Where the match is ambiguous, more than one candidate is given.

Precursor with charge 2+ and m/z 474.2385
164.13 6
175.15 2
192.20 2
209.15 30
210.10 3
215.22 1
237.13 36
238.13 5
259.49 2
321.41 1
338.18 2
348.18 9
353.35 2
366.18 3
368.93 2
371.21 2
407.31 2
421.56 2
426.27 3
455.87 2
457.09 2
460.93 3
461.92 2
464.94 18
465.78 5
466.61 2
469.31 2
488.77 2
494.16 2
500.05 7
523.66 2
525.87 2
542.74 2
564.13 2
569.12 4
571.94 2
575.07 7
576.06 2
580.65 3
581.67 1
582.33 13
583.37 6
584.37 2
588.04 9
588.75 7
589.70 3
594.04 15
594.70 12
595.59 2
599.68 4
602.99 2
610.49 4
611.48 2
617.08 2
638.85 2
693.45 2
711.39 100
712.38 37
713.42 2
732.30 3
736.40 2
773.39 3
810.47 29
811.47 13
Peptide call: HVELMYR - almost certain, 99%
Modifications: none
Precursor error: -7.4 ppm
Intensity explained: 61%
Observed mass: 946.462 Da
Stretches of unproven order: L4-Y6
Assigned peaks:
164.13 6 ?
175.15 2 ?
192.20 2 ?
209.15 30 a2
210.10 3 ?
215.22 1 ?
237.13 36 b2
238.13 5 ?
259.49 2 ?
321.41 1 ?
338.18 2 ?
348.18 9 b3-H2O
353.35 2 ?
366.18 3 b3
368.93 2 ?
371.21 2 ?
407.31 2 ?
421.56 2 ?
426.27 3 ?
455.87 2 ?
457.09 2 ?
460.93 3 ?
461.92 2 ?
464.94 18 ?
465.78 5 ?
466.61 2 ?
469.31 2 ?
488.77 2 ?
494.16 2 ?
500.05 7 ?
523.66 2 ?
525.87 2 ?
542.74 2 ?
564.13 2 ?
569.12 4 ?
571.94 2 ?
575.07 7 ?
576.06 2 ?
580.65 3 ?
581.67 1 ?
582.33 13 y4
583.37 6 y4 iso1
584.37 2 ?
588.04 9 ?
588.75 7 ?
589.70 3 ?
594.04 15 ?
594.70 12 ?
595.59 2 ?
599.68 4 ?
602.99 2 ?
610.49 4 ?
611.48 2 ?
617.08 2 ?
638.85 2 ?
693.45 2 ?
711.39 100 y5
712.38 37 y5 iso1
713.42 2 ?
732.30 3 ?
736.40 2 ?
773.39 3 b6
810.47 29 y6
811.47 13 y6 iso1

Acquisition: Species: Chlamydomonas reinhardtii. Sample details: run type: fraction series; strain: UTEX 2337 (cell wall-less); material: whole cells; extract: nuclear extract (CelLytic PN kit); method: size exclusion fractionation (BioSep-SEC-s4000), Orbitrap Fusion; fraction: 34. Digestion protease: trypsin. Fragment tolerance: 0.5 m/z.